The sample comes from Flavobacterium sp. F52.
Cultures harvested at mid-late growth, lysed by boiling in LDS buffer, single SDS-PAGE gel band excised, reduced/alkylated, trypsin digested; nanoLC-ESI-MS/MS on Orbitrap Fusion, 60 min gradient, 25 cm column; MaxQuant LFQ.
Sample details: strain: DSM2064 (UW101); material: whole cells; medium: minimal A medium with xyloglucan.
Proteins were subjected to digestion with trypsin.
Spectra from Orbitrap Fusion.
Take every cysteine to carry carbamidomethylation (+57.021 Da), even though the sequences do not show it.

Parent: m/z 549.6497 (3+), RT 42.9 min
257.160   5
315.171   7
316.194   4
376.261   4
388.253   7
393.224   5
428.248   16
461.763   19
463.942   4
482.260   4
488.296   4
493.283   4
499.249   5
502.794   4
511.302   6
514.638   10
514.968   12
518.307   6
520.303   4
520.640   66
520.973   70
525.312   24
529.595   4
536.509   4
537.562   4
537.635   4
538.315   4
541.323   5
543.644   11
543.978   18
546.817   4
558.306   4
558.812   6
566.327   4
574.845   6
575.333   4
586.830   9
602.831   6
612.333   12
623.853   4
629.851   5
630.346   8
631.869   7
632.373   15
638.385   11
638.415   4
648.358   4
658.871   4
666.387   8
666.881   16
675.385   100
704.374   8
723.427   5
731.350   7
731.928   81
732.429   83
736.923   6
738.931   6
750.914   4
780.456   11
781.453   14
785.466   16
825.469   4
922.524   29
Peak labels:
388.253,y3 +LQK
525.312,y4 +H
785.466,y6 +FL
922.524,y7 +H
461.763,y7(2+)
518.307,y8(2+) +I
574.845,y9(2+) +L
631.869,y10(2+) +N
675.385,y11(2+) +S
731.928,y12(2+) +I
780.456,y13(2+) +P
520.640,y13(3+)
499.249,b5
612.333,b6 +L
630.346,b11(2+)
750.914,b13(2+) +LQ
257.160,y2-18
666.387,y11-18(2+)
543.644,precursor-18(3+)
543.978,precursor-17(3+)
428.248,internal ISNL
511.302,internal LIHF
638.385,internal PISNLI
520.973,y13(3+) 13C
732.429,y12(2+) 13C
Sequences that fit:
  SPISNLIHFLHLQK (0.99)
Modified residues: none
Formula: C77H123N21O19
Mass error: -1.9 ppm
Matched intensity: 73%
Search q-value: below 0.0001
Neutral mass: 1645.927 Da
Order taken from the database: F9-L10, L12-Q13